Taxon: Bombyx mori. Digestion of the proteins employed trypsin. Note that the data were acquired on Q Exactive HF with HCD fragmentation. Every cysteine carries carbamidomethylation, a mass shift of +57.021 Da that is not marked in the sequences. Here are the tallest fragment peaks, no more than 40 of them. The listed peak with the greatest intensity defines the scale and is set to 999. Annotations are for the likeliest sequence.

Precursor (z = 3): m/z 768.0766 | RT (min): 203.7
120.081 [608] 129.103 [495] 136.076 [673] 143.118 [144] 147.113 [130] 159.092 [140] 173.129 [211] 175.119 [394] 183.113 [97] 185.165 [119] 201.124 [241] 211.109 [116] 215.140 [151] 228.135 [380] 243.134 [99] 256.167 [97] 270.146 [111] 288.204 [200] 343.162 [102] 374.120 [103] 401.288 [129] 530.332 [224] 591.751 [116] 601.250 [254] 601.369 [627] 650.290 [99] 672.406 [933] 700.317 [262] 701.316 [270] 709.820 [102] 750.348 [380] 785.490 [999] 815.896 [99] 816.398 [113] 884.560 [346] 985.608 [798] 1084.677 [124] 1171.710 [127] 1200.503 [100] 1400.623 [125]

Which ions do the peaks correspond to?
173.129 is VT-CO internal; 175.119 is y1; 183.113 is VT-H2O internal; 201.124 is VT internal; 211.109 is b2-NH3; 215.140 is EL-CO internal; 228.135 is b2; 243.134 is EL internal; 256.167 is LAA internal; 288.204 is y2; 343.162 is b3; 374.120 is DEE internal; 401.288 is y3; 530.332 is y4; 601.250 is b5; 601.369 is y5; 672.406 is y6; 700.317 is b6; 785.490 is y7; 884.560 is y8; 985.608 is y9; 1084.677 is y10; 1171.710 is y11; 1200.503 is b12-H2O; 1400.623 is b14-H2O

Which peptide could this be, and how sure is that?
1) VQDEEVGDGTTSVTVLAAELLR: confident

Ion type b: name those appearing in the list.
b2, b3, b5 and b6.